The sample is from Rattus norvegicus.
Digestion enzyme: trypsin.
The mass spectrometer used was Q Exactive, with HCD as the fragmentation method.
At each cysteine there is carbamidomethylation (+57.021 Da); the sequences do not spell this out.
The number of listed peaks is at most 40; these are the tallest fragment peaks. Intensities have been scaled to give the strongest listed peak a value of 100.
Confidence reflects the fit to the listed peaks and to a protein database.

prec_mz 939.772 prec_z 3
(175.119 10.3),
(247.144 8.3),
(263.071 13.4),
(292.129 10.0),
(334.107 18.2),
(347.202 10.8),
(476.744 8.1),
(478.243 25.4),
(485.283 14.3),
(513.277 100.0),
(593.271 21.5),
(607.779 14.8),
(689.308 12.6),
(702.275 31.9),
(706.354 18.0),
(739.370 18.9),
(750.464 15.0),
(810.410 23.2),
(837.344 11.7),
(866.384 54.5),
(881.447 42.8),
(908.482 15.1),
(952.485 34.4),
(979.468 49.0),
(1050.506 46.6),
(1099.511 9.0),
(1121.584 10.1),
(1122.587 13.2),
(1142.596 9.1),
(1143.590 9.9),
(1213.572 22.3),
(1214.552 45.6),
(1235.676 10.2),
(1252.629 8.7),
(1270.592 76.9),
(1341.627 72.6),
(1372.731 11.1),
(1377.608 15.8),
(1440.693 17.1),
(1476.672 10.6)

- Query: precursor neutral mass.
  2816.294 Da, where the mass equals 3 times (m/z − 1.00728).

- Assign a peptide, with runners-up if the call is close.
  RGEAVPEAAAM[+15.9949]DYVAGYALCLDMTAR
Chance of being right: 99%
Close rivals: none in contention

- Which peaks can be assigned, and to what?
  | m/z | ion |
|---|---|
| 175.119 | y_1 |
| 347.202 | y_3 |
| 478.243 | y_4 |
| 593.271 | y_5 |
| 706.354 | y_6 |
| 866.384 | y_7 |
| 979.468 | y_8 |
| 1050.506 | y_9 |
| 1213.572 | y_10 |
| 1270.592 | y_11 |
| 1341.627 | y_12 |
| 1440.693 | y_13 |
| 513.277 | b_5 |
| 739.370 | b_7 |
| 810.410 | b_8 |
| 881.447 | b_9 |
| 952.485 | b_10 |
| 476.744 | b_10²⁺ |
| 1099.511 | b_11 |
| 1214.552 | b_12 |
| 607.779 | b_12²⁺ |
| 1377.608 | b_13 |
| 689.308 | b_13²⁺ |
| 1476.672 | b_14 |
| 485.283 | a_5 |
| 263.071 | int. M[+15.9949]D |
| 292.129 | int. AGY |
| 334.107 | int. AM[+15.9949]D |

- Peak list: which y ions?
  y1, y3, y4, y5, y6, y7, y8, y9, y10, y11, y12 and y13.

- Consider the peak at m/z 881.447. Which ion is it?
  What appears at m/z 881.447 is b_9, namely the first 9 residues (RGEAVPEAA), charge 1+.